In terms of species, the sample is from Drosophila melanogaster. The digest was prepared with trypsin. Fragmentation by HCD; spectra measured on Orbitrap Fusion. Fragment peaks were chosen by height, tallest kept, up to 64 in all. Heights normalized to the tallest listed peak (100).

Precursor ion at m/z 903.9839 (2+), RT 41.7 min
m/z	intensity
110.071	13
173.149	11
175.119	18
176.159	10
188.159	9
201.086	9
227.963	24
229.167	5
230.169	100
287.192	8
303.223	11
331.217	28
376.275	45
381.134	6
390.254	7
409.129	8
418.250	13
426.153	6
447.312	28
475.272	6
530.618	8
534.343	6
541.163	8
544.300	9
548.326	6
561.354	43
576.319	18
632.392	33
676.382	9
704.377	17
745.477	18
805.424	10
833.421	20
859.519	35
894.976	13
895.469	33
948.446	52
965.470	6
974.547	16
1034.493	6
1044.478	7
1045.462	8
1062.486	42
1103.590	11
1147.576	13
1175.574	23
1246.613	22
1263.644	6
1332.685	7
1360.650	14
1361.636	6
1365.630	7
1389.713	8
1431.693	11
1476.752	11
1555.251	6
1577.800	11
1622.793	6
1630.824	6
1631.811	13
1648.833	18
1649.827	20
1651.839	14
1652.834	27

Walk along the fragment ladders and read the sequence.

A precursor at m/z 903.9839 with charge 2+ means a neutral mass of 1805.953 Da.

y ladder, starting at 19.018 for water plus a proton, read from the C-terminus:
y1 376.275: +357.257 = K(+229.16)
y2 447.312: +71.037 = A
y3 561.354: +114.042 = N
y4 632.392: +71.038 = A
y5 745.477: +113.085 = L/I
y6 859.519: +114.042 = N
y7 974.547: +115.028 = D
y8 1103.590: +129.043 = E
y10 1332.685: +229.095 = a gap (could be Q + T, in either order)
y11 1389.713: +57.028 = G
y12 1476.752: +87.039 = S
MH+ minus the last y ion: 330.21 = T with the terminal +229.16

b ions in order from the N-terminus, measured from a proton (1.007):
b1 331.217: +330.210 = T with the terminal +229.16
b2 418.250: +87.033 = S
b3 475.272: +57.022 = G
b4 576.319: +101.047 = T
b5 704.377: +128.058 = Q
b6 833.421: +129.044 = E
b7 948.446: +115.025 = D
b8 1062.486: +114.040 = N
b9 1175.574: +113.088 = L/I
b10 1246.613: +71.039 = A
b11 1360.650: +114.037 = N
b12 1431.693: +71.043 = A
From the last b ion to the whole peptide (MH+ - H2O): 357.26 = K(+229.16)

The peptide assignment is (+229.16)-TSGTQEDNLANAK(+229.16), for which the calculated mass is 1805.953 Da. The masses do not tell L from I, so that choice is not read from the ladders.

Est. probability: 0.99
Annotated peaks: cleaved tag (230.169), a1 (303.223), b1 (331.217), y1 (376.275), a2 (390.254), b2 (418.250), y2 (447.312), b3 (475.272), a4 (548.326), y3 (561.354), b4 (576.319), y4 (632.392), a5 (676.382), b5 (704.377), y5 (745.477), a6 (805.424), b6 (833.421), y6 (859.519), precursor-H2O^2+ (894.976), precursor-NH3^2+ (895.469), b7 (948.446), y7 (974.547), a8 (1034.493), b8-H2O (1044.478), b8-NH3 (1045.462), b8 (1062.486), y8 (1103.590), a9 (1147.576), b9 (1175.574), b10 (1246.613), y10 (1332.685), b11 (1360.650), y11 (1389.713), b12 (1431.693), y12 (1476.752)